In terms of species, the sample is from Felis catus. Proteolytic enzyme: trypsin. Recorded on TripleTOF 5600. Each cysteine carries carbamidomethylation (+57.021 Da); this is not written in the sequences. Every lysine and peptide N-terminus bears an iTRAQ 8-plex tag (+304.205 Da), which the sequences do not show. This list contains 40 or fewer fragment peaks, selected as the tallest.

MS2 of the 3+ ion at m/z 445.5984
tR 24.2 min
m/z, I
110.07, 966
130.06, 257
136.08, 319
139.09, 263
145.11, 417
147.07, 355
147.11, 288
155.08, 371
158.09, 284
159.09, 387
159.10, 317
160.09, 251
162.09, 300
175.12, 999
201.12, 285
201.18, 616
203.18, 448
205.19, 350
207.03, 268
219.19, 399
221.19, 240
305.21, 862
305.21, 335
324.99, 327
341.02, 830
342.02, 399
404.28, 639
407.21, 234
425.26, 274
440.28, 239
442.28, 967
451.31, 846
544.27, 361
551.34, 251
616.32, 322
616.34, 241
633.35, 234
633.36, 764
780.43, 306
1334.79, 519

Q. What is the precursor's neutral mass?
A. First m/z − 1.00728, then × 3: 1333.773 Da.

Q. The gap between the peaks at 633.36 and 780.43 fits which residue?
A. The gap equals 147.07 and corresponds to phenylalanine (F), which has a residue mass of 147.07.

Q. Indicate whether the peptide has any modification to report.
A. None.

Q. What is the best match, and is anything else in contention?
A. RGDFIPGLR [0.99]

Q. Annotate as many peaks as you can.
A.
158.09	y1-NH3
175.12	y1
305.21	whole tag
425.26	y4-NH3
442.28	y4
616.34	b3-NH3
633.36	b3
780.43	b4
1334.79	p

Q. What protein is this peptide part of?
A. Pyruvate dehydrogenase E1 component subunit alpha (PDHA1, A0ABI7VXN4), residues 252 to 260.

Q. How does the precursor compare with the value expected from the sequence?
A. We calculate m/z 445.5997, so the error is -3.0 ppm.